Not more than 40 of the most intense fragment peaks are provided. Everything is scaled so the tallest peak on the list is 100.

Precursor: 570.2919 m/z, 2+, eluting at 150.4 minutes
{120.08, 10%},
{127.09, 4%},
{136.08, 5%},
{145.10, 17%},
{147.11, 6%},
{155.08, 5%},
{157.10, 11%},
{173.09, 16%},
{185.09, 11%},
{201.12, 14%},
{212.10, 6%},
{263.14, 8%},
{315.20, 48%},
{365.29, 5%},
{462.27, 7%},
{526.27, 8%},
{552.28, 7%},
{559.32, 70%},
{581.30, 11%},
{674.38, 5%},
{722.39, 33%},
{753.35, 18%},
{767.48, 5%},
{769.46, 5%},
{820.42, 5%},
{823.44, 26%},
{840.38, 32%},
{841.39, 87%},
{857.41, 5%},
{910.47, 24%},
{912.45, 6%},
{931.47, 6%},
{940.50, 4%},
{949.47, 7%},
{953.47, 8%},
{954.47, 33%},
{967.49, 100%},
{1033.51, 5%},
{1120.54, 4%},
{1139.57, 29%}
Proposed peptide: ATGSTYPFPAK, probability 99%
Error: +3.0 ppm | Explained intensity: 59% | Cleavages seen: 8 of 10 | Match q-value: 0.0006
What each peak is:
  967.49 y9+
  559.32 y5+
  315.20 y3+
  722.39 y6+
  1139.57 precursor+
  823.44 y7+
  910.47 y8+
  145.10 a2+
  173.09 b2+
  201.12 y2-NH3+
  120.08 imm. F
  462.27 y4+
  949.47 y9-H2O+
  212.10 b3-H2O+
  147.11 y1+
  155.08 b2-H2O+
  136.08 imm. Y

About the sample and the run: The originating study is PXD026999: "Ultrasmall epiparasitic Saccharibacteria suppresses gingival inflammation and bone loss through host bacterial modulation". In terms of species, the sample is from Schaalia odontolytica. Proteolysis: trypsin. Acquisition was done on Orbitrap Fusion.